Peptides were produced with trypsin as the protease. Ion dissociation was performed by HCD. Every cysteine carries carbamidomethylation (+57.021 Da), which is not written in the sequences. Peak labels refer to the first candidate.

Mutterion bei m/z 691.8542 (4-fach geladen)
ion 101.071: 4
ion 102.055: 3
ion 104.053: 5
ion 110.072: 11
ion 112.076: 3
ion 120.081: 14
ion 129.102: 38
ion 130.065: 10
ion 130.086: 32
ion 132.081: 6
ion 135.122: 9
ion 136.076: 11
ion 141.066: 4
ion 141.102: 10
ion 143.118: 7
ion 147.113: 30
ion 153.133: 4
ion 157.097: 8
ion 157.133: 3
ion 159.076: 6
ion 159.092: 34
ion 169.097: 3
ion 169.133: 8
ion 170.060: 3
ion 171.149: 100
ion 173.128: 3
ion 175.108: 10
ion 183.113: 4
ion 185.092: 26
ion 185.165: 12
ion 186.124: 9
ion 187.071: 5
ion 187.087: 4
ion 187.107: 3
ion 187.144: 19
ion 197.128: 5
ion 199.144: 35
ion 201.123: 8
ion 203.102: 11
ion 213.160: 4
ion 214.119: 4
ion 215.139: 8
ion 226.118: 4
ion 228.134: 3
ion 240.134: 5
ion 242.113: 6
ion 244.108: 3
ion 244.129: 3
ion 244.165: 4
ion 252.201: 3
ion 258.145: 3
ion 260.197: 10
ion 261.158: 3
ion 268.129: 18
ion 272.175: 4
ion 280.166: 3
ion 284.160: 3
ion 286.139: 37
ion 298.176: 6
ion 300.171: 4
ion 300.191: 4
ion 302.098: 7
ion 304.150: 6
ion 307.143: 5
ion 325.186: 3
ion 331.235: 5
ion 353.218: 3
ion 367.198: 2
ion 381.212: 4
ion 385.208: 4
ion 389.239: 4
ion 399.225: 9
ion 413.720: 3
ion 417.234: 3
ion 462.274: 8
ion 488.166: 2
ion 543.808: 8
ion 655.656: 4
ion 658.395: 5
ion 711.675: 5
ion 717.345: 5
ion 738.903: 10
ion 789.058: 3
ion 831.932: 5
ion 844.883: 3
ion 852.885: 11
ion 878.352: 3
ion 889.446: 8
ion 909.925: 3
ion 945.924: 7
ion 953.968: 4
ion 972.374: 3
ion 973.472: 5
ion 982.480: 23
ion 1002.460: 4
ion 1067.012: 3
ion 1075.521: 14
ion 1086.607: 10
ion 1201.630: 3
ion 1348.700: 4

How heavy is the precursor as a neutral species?
The m/z less the proton mass (1.00728), all multiplied by 4, is 2763.388 Da.

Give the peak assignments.
147.113 → y1
260.197 → y2
331.235 → y3
462.274 → y4
658.395 → y6
1086.607 → y10
543.808 → y10++
1201.630 → y11
1348.700 → y12
738.903 → y13++
831.932 → y15++
889.446 → y16++
953.968 → y17++
982.480 → y18++
1075.521 → y19++
717.345 → y19+++
199.144 → b2
300.191 → b3
129.102 → y1-H2O
130.086 → y1-NH3
973.472 → y18-H2O++
1067.012 → y19-NH3++
171.149 → a2
159.076 → internal GE-CO
169.133 → internal PV-CO
173.128 → internal VT-CO
175.108 → internal TT-CO
183.113 → internal VT-H2O
185.092 → internal TT-H2O
187.071 → internal GE
187.144 → internal TL-CO
197.128 → internal PV
201.123 → internal VT
203.102 → internal TT
215.139 → internal TL
226.118 → internal QP
244.108 → internal WG
244.129 → internal DK
272.175 → internal LW-CO
286.139 → internal TTT-H2O
300.171 → internal LW
302.098 → internal GED
304.150 → internal TTT
325.186 → internal QPV
417.234 → internal TTTL
101.071 → immonium Q
102.055 → immonium E
104.053 → immonium M
120.081 → immonium F
159.092 → immonium W

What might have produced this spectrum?
VVTTTLWGEDADKFDGSRQPVMAIK 99%

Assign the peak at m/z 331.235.
The peak at m/z 331.235 is assigned to y3, which represents the last 3 residues (AIK), charge 1+.

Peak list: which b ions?
b2 and b3.